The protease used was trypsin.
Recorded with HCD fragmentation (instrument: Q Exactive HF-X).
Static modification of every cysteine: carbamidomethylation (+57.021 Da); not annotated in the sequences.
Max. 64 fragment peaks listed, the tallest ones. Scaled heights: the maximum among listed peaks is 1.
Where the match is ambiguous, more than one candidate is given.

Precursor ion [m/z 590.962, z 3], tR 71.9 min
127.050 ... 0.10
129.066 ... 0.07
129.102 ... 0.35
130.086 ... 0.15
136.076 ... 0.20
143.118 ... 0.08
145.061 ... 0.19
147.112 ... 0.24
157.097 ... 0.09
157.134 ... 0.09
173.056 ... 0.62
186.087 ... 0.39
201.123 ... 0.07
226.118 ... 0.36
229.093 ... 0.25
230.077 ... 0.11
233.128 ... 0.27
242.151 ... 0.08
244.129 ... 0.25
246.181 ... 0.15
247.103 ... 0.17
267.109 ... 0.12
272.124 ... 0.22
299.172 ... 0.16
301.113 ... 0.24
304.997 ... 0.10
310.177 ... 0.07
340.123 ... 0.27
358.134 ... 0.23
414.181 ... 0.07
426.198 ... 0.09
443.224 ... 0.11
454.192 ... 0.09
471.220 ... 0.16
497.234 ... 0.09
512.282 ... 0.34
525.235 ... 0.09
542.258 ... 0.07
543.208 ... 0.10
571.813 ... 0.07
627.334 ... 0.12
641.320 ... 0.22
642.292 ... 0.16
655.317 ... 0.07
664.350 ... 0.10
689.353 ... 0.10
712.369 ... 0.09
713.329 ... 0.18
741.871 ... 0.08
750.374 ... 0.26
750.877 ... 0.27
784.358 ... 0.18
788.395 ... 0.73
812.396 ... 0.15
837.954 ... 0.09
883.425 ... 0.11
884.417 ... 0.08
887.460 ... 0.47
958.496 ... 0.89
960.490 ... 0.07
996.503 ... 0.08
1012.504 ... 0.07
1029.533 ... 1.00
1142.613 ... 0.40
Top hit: DGVGDGQLAAVFEHEVK [99%]
Theoretical neutral mass: 1769.8584 Da; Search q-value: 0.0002
Peak identities:
129.10: y1-H2O
130.09: y1-NH3
145.06: a2
147.11: y1
157.10: int. GV
173.06: b2
186.09: int. GQ
230.08: int. GDG
242.15: int. QL
244.13: a3
246.18: y2
267.11: int. EH
272.12: b3
299.17: int. GQL
301.11: int. DGQ
358.13: int. GDGQ
512.28: y4
571.81: y10++
627.33: y11-NH3++
641.32: y5
664.35: y12++
741.87: y14-NH3++
750.37: y14++
750.88: y14++ iso1
788.40: y6
884.42: b10
887.46: y7
958.50: y8
1012.50: y9-NH3
1029.53: y9
1142.61: y10